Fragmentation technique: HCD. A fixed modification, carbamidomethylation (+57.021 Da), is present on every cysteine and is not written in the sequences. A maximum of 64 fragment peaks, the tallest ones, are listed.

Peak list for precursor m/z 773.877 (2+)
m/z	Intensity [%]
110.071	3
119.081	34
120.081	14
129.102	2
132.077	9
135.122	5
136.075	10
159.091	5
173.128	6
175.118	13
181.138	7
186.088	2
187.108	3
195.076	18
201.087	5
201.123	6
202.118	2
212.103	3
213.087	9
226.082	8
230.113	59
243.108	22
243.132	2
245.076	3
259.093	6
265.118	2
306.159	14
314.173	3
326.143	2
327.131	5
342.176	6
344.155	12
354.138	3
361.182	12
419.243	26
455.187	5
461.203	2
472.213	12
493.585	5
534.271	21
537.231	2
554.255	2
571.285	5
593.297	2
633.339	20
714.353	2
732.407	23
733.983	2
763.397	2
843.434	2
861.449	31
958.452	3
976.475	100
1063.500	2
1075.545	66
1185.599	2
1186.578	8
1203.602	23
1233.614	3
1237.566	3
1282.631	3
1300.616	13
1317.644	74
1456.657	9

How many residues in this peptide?
Residue count: 13.

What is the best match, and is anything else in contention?
TQNQVDEVVDIMR
Confidence: 0.99

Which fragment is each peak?
* 175.118 = y1
* 202.118 = a2
* 212.103 = b2-H2O
* 213.087 = b2-NH3
* 230.113 = b2
* 243.108 = QN internal
* 245.076 = DE internal
* 306.159 = y2
* 314.173 = VVD internal
* 326.143 = b3-H2O
* 327.131 = b3-NH3
* 342.176 = NQV internal
* 344.155 = b3
* 419.243 = y3
* 455.187 = b4-NH3
* 472.213 = b4
* 534.271 = y4
* 554.255 = b5-NH3
* 571.285 = b5
* 593.297 = y10-H2O(2+)
* 633.339 = y5
* 714.353 = y12-H2O(2+)
* 732.407 = y6
* 843.434 = y7-H2O
* 861.449 = y7
* 976.475 = y8
* 1075.545 = y9
* 1185.599 = y10-H2O
* 1186.578 = y10-NH3
* 1203.602 = y10
* 1300.616 = y11-NH3
* 1317.644 = y11